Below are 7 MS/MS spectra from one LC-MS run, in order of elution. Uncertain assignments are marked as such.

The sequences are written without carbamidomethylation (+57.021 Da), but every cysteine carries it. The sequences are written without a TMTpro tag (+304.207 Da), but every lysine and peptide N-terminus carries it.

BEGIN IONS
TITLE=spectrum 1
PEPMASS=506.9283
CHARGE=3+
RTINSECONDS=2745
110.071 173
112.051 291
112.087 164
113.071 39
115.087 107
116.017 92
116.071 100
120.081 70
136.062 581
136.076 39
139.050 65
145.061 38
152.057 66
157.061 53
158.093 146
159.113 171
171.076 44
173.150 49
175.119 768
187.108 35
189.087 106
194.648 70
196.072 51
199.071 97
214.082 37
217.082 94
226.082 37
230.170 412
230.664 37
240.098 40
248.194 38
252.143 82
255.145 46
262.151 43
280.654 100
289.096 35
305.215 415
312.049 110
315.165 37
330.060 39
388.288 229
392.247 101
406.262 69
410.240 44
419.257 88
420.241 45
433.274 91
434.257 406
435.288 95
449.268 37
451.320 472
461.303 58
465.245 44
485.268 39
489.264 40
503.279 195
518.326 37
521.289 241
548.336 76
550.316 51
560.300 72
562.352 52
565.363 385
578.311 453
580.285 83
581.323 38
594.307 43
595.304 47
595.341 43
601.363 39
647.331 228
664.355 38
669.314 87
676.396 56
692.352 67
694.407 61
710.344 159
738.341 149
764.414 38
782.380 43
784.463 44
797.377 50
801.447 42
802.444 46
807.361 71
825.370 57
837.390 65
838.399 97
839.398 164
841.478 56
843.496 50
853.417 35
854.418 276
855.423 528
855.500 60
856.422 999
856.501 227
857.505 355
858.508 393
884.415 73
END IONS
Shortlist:
1. ESGCSENK, 0.99
Elemental formula: C49[13C]14H105N13[15N]4O23S
Labelled peaks:
305.215  tag ion
406.262  a(1)
434.257  b(1)
451.320  y(1)
503.279  b(2)-H2O
521.289  b(2)
548.336  y(2)-NH3
550.316  a(3)
560.300  b(3)-H2O
565.363  y(2)
578.311  b(3)
676.396  y(3)-H2O
694.407  y(3)
710.344  a(4)
738.341  b(4)
764.414  y(4)-NH3
797.377  a(5)
807.361  b(5)-H2O
825.370  b(5)

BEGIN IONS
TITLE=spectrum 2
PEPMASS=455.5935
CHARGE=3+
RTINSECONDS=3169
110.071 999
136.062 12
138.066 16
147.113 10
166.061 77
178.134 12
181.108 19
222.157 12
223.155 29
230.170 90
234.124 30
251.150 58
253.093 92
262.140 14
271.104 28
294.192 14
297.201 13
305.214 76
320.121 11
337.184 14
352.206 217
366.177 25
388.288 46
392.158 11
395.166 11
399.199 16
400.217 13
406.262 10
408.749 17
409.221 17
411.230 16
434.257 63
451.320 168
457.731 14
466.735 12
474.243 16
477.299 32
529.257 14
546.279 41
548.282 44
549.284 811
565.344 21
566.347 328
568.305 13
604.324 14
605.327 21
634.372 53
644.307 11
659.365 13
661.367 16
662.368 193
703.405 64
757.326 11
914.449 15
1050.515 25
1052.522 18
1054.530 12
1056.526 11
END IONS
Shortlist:
1. EDLSSQLLR, 0.25
2. anything else, 0.75
Labelled peaks:
305.214  tag ion
352.206  y(6)^2
406.262  a(1)
408.749  y(7)^2
434.257  b(1)
549.284  b(2)
634.372  a(3)
662.368  b(3)
703.405  y(6)

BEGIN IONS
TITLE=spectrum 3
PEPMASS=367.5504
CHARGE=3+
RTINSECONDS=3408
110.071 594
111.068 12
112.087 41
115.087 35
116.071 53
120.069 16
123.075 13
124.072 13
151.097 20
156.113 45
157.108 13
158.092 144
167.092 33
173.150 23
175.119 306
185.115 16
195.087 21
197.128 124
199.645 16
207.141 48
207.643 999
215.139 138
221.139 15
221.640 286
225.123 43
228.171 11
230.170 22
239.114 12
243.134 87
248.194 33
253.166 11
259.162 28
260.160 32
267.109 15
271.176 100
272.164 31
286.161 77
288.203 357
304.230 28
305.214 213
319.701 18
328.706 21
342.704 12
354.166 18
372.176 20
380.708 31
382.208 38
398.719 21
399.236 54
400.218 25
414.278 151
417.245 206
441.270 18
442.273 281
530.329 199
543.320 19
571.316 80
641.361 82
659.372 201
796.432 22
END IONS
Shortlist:
1. EPGAPGLR, 0.40
2. EPGAPGIR, 0.40
3. anything else, 0.20
Mass alone cannot separate the I and L versions.
Labelled peaks, taking the likeliest candidate:
112.087  Imm-R-NH3
157.108  y(1)-H2O
158.092  y(1)-NH3
175.119  y(1)
221.640  y(4)^2
271.176  y(2)-NH3
288.203  y(2)
305.214  tag ion
442.273  y(4)
641.361  b(4)-H2O
659.372  b(4)

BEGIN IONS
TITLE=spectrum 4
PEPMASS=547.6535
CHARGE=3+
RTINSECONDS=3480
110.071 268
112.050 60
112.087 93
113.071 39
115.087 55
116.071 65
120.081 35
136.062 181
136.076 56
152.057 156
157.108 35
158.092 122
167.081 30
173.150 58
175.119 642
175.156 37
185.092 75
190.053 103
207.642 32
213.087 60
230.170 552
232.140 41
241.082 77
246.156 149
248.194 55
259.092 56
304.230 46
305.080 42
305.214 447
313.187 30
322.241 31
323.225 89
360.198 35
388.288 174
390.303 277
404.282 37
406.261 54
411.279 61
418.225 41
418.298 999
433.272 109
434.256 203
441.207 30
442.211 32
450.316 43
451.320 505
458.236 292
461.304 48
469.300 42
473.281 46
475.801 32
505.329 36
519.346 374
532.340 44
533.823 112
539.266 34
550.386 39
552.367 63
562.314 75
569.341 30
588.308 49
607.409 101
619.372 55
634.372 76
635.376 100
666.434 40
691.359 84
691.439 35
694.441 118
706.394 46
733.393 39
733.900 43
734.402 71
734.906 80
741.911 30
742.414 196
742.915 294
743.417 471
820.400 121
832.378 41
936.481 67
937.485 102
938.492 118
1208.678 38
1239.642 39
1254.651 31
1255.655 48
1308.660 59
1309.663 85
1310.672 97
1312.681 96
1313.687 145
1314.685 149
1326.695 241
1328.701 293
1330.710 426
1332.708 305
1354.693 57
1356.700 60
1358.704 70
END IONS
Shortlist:
1. QEEELTKR, 0.90
Elemental formula: C58[13C]14H123N15[15N]4O23
Labelled peaks:
112.087  Imm-R-NH3
157.108  y(1)-H2O
158.092  y(1)-NH3
175.119  y(1)
305.214  tag ion
411.279  y(4)^2
433.272  b(1)
475.801  y(5)^2
562.314  b(2)
691.359  b(3)
691.439  y(3)-NH3
820.400  b(4)
1208.678  y(7)

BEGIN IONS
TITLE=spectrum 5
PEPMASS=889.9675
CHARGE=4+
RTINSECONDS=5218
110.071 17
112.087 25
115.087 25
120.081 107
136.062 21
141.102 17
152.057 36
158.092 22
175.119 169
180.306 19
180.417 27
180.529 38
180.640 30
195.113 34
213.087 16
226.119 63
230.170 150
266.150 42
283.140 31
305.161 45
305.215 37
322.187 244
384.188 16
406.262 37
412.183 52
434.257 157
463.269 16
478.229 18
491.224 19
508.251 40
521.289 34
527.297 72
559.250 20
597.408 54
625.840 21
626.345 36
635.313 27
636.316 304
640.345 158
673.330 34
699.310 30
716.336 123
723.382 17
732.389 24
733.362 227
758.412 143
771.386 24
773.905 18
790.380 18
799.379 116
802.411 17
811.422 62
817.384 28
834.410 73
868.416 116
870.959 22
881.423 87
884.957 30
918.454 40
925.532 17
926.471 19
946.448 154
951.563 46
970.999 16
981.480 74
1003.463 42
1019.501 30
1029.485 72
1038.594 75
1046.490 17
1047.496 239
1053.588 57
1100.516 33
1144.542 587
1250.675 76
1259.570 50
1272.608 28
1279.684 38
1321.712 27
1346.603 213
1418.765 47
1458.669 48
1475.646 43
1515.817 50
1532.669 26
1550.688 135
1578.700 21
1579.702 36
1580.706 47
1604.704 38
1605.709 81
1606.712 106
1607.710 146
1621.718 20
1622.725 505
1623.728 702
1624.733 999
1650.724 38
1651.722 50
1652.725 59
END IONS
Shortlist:
1. HRGQAAQPEPSTGFTATPPAPDSPQEPLVLR, 0.99
Elemental formula: C150[13C]7H247N43[15N]2O49
Labelled peaks:
110.071  Imm-H
112.087  Imm-R-NH3
120.081  Imm-F
158.092  y(1)-NH3
175.119  y(1)
305.215  tag ion
463.269  b(6)^2
527.297  b(7)^2
597.408  y(5)
625.840  y(11)^2
640.345  b(9)^2
723.382  b(11)-H2O^2
732.389  b(11)^2
758.412  y(14)^2
773.905  b(12)-H2O^2
802.411  b(13)-H2O^2
811.422  b(13)^2
884.957  b(14)^2
925.532  b(6)
926.471  b(15)-H2O^2
951.563  y(8)
970.999  b(16)^2
1038.594  y(9)
1053.588  b(7)
1250.675  y(11)
1279.684  b(9)
1321.712  y(12)
1418.765  y(13)
1515.817  y(14)
Probable co-eluting peptide: ESDYFTPQGEFR/2 at m/z 890.43, with y(2) 322.187, y(4) 508.251, b(2) 521.289, b(3) 636.316, y(6) 733.362, b(4) 799.379, y(7) 834.410, b(5) 946.448, y(8) 981.480, b(6) 1047.496, b(7) 1144.542, y(10) 1259.570, b(8) 1272.608, y(11) 1346.603, b(10) 1458.669

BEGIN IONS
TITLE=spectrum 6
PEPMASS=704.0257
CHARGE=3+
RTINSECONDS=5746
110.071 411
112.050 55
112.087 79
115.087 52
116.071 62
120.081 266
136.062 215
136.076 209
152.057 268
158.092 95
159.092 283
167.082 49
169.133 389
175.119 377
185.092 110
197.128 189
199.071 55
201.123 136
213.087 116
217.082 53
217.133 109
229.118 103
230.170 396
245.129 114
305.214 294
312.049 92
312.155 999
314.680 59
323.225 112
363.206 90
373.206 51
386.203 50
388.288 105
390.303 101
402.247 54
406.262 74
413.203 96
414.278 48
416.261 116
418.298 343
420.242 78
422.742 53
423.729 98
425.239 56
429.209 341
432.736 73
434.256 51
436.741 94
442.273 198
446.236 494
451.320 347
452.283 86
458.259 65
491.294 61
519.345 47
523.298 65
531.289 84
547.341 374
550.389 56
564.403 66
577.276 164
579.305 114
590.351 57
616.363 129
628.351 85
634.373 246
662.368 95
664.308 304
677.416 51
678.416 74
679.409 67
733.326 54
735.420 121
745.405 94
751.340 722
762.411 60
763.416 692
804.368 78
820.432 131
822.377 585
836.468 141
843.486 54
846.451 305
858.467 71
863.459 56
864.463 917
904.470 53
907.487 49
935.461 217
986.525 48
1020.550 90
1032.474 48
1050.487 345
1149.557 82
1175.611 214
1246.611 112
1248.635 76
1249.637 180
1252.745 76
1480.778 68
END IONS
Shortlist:
1. IESETPVDLASSMPSSR, 0.99
Elemental formula: C82[13C]7H149N21[15N]2O33S
Labelled peaks:
112.087  Imm-R-NH3
158.092  y(1)-NH3
167.082  internal PS-H2O
169.133  internal PV-CO
175.119  y(1)
185.092  internal PS
197.128  internal PV
199.071  internal ES-H2O
201.123  internal DL-CO
217.082  internal ES
229.118  internal DL
305.214  tag ion
312.155  internal PVD
390.303  a(1)
413.203  internal TPVD
418.298  b(1)
425.239  internal PVDL
429.209  y(4)-NH3
446.236  y(4)
519.345  a(2)
547.341  b(2)
577.276  y(5)
616.363  b(3)-H2O
634.373  b(3)
664.308  y(6)
733.326  y(7)-H2O
735.420  a(4)
745.405  b(4)-H2O
751.340  y(7)
763.416  b(4)
804.368  y(8)-H2O
822.377  y(8)
836.468  a(5)
846.451  b(5)-H2O
864.463  b(5)
935.461  y(9)
1032.474  y(10)-H2O
1050.487  y(10)
1149.557  y(11)
1175.611  b(8)
1246.611  y(12)

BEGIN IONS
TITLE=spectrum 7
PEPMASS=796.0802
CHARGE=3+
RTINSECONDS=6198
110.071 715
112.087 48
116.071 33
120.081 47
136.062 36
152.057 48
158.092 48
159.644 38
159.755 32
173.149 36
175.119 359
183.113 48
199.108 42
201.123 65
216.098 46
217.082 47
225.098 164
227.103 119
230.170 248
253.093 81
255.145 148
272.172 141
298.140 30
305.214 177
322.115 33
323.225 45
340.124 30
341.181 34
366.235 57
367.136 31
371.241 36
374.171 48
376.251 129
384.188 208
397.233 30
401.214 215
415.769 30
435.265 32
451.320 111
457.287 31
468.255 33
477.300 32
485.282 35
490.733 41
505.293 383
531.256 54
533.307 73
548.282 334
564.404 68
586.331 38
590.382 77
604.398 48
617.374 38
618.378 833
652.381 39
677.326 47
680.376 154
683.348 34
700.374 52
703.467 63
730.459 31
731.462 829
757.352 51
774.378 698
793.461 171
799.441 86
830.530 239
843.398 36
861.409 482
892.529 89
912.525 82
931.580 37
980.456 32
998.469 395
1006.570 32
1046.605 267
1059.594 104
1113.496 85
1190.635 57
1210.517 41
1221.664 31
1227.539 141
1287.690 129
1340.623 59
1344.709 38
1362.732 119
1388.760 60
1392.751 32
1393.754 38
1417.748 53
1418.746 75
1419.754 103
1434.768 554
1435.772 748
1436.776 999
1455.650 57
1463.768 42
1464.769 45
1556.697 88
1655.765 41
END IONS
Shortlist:
1. AELLVTDINDHSPEFPER, 0.98
Elemental formula: C99[13C]7H165N25[15N]2O35
Labelled peaks:
110.071  Imm-H
112.087  Imm-R-NH3
120.081  Imm-F
158.092  y(1)-NH3
175.119  y(1)
183.113  internal VT-H2O
199.108  internal PE-CO
201.123  internal VT
217.082  internal TD
225.098  internal HS
227.103  internal PE
253.093  internal DH
305.214  tag ion
322.115  internal DHS-H2O
340.124  internal DHS
367.136  internal NDH
374.171  internal PEF
376.251  b(1)
384.188  y(3)-NH3
401.214  y(3)
477.300  a(2)
490.733  y(8)-H2O^2
505.293  b(2)
531.256  y(4)-NH3
548.282  y(4)
590.382  a(3)
618.378  b(3)
677.326  y(5)
703.467  a(4)
731.462  b(4)
757.352  y(6)-NH3
774.378  y(6)
830.530  b(5)
843.398  y(7)-H2O
861.409  y(7)
931.580  b(6)
980.456  y(8)-H2O
998.469  y(8)
1046.605  b(7)
1113.496  y(9)
1210.517  y(10)-NH3
1227.539  y(10)
1340.623  y(11)
1388.760  b(10)
1455.650  y(12)
1556.697  y(13)
1655.765  y(14)
Probable co-eluting peptide: PMFIVNTNVPR/2 at m/z 796.45, with y(2) 272.172, y(3) 371.241, y(4) 485.282, b(2) 533.307, y(5) 586.331, b(3) 680.376, y(6) 700.374, b(4) 793.461, y(7) 799.441, b(5) 892.529, y(8) 912.525, b(6) 1006.570, y(9) 1059.594, y(10) 1190.635, b(8) 1221.664

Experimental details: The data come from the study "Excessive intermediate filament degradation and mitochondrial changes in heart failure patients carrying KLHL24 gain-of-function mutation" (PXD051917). Sample source (organism): Homo sapiens. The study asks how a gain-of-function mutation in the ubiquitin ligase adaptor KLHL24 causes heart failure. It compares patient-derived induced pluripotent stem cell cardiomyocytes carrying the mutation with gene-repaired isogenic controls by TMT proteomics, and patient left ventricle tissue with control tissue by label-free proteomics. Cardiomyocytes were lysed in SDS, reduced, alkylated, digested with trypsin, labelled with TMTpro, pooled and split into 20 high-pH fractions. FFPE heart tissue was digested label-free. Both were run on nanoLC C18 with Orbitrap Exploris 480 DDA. The sample was digested using trypsin. The mass spectrometer used was Orbitrap Exploris 480, with HCD as the fragmentation method.